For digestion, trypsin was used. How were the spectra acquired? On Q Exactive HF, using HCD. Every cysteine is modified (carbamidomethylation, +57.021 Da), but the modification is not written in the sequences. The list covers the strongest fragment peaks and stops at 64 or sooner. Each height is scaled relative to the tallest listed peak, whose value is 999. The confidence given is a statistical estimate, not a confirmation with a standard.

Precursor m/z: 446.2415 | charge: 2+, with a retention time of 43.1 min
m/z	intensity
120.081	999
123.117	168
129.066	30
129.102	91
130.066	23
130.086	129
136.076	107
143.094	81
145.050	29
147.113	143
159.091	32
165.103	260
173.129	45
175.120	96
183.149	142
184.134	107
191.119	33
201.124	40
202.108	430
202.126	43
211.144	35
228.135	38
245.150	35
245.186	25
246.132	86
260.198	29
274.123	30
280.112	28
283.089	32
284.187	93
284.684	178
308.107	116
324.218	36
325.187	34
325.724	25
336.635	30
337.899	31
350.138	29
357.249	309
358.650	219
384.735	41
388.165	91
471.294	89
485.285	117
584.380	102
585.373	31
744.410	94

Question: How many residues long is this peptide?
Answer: Peptide length = 7 residues.

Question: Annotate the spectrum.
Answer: y1 +K (147.113), y2 +I (260.198), y3 +P (357.249), y4 +N (471.294), y5 +L (584.380), y6 +C (744.410), b2 +FC (308.107), y1-H2O (129.102), y1-NH3 (130.086), a2 (280.112), int. PI-CO (183.149), int. PI (211.144), int. LN (228.135), int. CL (274.123), int. LNP (325.187), int. CLN (388.165), immonium F (120.081)

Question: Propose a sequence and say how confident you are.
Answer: FCLNPIK
Conf.: 99%
Also possible: none